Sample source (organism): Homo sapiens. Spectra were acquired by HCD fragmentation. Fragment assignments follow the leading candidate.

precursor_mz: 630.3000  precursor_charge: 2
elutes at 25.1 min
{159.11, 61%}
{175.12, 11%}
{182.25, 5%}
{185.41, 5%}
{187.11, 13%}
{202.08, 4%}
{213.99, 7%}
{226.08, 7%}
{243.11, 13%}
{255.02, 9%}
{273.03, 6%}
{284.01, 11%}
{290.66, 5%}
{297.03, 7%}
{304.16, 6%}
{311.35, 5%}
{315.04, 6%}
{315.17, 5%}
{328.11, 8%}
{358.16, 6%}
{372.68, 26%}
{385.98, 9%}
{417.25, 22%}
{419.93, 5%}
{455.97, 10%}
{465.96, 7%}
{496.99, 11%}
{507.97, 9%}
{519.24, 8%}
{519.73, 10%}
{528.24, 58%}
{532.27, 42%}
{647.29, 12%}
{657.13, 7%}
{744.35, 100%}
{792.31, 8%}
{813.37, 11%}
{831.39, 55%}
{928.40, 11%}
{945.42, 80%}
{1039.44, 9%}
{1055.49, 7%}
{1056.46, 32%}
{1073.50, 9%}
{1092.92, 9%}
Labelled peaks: y1 (175.12), y2 (304.16), y3 (417.25), y4 (532.27), y6 (744.35), y6^2 (372.68), y7 (831.39), y8 (945.42), b2 (187.11), b3 (315.17), y8-17 (928.40), y9-17 (1056.46), y9-18^2 (528.24), a2 (159.11), internal NS (202.08), internal QN (243.11), internal PDD (328.11), internal DLE (358.16)
Leading candidate: SVQNSPDDLER
Confidence: high
Mods: none
Theoretical neutral mass: 1258.5790 Da
Bond coverage: 8 of 10